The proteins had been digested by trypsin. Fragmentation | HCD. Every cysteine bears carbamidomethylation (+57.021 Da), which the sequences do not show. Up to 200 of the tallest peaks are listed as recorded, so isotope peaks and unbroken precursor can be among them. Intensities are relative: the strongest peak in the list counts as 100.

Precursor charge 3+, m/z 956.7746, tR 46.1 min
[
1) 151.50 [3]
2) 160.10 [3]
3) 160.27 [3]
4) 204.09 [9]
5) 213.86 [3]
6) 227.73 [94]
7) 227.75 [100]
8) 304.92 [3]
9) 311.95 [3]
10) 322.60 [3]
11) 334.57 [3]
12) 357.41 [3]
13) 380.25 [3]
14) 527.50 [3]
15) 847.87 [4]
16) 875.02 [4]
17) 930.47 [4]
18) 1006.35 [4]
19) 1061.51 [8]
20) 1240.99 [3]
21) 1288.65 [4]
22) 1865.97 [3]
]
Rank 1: ASSPNSTVSNNSTEGFGGIMSFASSLYR (toss-up)
Measured neutral mass: 2867.302 Da
Peak assignments: 930.47 = y8 | 1061.51 = y9 | 1288.65 = y12